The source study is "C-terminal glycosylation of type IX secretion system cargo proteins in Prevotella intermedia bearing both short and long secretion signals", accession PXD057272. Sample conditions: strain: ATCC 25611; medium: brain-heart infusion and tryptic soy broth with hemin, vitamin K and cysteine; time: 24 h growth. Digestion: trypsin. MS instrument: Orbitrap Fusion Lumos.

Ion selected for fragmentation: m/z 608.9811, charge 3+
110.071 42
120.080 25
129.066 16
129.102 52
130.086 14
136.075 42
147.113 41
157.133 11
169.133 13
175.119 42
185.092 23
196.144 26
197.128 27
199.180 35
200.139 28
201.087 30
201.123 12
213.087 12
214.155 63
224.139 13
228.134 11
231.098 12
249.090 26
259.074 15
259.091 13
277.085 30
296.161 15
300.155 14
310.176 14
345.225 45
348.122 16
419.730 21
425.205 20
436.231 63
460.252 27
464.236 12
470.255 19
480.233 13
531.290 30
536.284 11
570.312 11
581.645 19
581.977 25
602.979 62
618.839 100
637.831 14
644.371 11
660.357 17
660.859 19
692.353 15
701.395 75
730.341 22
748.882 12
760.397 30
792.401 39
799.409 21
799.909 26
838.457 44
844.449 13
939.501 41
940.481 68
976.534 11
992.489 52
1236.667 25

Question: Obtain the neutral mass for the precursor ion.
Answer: The m/z less the proton mass (1.00728), all multiplied by 3, is 1823.921 Da.

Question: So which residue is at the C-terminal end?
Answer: Arginine, R.

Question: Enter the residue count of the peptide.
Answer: Residues: 17.

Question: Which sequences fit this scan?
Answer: QIAEM[Oxidation]PSITHGIADVAR
Conf.: 0.99

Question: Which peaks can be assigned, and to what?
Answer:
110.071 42 imm H
120.080 25 ?
129.066 16 ?
129.102 52 ?
130.086 14 ?
136.075 42 ?
147.113 41 ?
157.133 11 ?
169.133 13 ?
175.119 42 y1
185.092 23 internal PS
196.144 26 ?
197.128 27 ?
199.180 35 ?
200.139 28 ?
201.087 30 internal AE
201.123 12 internal SI
213.087 12 ?
214.155 63 a2
224.139 13 b2-18
228.134 11 ?
231.098 12 ?
249.090 26 internal EM[Oxidation]-28
259.074 15 internal EM[Oxidation]-18
259.091 13 ?
277.085 30 internal EM[Oxidation]
296.161 15 b3-17
300.155 14 internal IAD
310.176 14 ?
345.225 45 y3
348.122 16 internal AEM[Oxidation]
419.730 21 y8(2+)
425.205 20 b4-17
436.231 63 ?
460.252 27 y4
464.236 12 ?
470.255 19 y9(2+)
480.233 13 ?
531.290 30 y5
536.284 11 internal PSITH
570.312 11 y11(2+)
581.645 19 ?
581.977 25 ?
602.979 62 parent-18(3+)
618.839 100 y12(2+)
637.831 14 ?
644.371 11 y6
660.357 17 y13-64(2+)
660.859 19 y13-64(2+) iso1
692.353 15 y13(2+)
701.395 75 y7
730.341 22 ?
748.882 12 ?
760.397 30 y15-64(2+)
792.401 39 y15(2+)
799.409 21 ?
799.909 26 ?
838.457 44 y8
844.449 13 ?
939.501 41 y9
940.481 68 ?
976.534 11 ?
992.489 52 ?
1236.667 25 y12

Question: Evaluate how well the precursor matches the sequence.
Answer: Expected m/z 608.9806; deviation +0.8 ppm.

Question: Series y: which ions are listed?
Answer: y1, y3, y4, y5, y6, y7, y8, y9, y11, y12, y13 and y15.

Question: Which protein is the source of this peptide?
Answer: Cell envelope biogenesis protein OmpA (CTM62_09110, A0A2D3L8F9), residues 140 to 156; the same sequence is also encoded elsewhere (other genes: 12).